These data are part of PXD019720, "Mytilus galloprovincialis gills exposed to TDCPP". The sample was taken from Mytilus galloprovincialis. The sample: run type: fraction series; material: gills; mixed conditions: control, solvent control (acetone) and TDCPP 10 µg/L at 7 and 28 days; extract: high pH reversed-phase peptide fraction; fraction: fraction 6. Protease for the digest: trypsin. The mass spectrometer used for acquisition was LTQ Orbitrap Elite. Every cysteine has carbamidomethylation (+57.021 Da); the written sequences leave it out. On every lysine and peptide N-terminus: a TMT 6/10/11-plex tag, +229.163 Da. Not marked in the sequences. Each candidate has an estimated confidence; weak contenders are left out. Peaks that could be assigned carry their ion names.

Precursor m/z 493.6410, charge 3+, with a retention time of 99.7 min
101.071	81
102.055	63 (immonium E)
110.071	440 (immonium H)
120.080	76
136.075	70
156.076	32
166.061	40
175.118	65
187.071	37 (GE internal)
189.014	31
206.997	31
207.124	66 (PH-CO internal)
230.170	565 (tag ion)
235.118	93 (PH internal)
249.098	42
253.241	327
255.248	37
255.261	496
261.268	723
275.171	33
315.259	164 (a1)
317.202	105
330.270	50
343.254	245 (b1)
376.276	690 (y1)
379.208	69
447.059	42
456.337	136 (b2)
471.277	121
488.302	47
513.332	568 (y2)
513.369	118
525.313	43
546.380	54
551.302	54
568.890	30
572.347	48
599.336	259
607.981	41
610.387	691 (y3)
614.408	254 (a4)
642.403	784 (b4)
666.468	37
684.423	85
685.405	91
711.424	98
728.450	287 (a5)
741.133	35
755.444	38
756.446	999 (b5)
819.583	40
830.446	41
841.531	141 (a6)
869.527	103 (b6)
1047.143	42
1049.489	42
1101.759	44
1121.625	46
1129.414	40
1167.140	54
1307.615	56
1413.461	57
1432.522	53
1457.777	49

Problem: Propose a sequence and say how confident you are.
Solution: IIGENLPHK
Est. probability: 99%

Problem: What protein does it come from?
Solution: ADP-ribosyl cyclase/cyclic ADP-ribose hydrolase (MGAL_10B056308, A0A8B6FBX6), residues 457 to 465.

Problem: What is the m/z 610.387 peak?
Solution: What appears at m/z 610.387 is y3, namely the last 3 residues (PHK), charge 1+.